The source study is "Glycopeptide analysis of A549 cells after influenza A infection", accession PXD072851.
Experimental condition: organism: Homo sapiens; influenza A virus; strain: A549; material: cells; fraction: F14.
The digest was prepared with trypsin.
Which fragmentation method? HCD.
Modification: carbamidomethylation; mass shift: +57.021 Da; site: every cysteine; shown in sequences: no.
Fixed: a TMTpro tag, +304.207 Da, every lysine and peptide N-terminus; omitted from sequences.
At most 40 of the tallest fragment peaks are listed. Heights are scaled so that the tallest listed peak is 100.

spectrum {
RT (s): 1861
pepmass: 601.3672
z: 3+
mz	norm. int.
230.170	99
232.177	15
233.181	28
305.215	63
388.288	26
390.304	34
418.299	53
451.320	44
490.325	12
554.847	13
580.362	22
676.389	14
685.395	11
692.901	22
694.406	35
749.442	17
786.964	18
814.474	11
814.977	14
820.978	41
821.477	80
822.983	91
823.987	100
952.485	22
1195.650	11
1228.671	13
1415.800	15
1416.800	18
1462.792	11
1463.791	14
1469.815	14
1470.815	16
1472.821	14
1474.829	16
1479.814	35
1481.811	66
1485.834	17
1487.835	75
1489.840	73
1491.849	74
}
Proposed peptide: LKEENEK
Reliability: 70%
Could also be: IKEENEK 25%
These differ only by I and L, which have the same mass.
Measured neutral mass: 1801.080 Da
Annotation, taking the likeliest candidate: intact tag at 305.215, b1 at 418.299, y1 at 451.320, y3 at 694.406, a1 at 390.304, y6^2+ at 692.901, y2 at 580.362, y5 at 952.485, b6^2+ at 676.389, b4^2+ at 554.847, b3^2+ at 490.325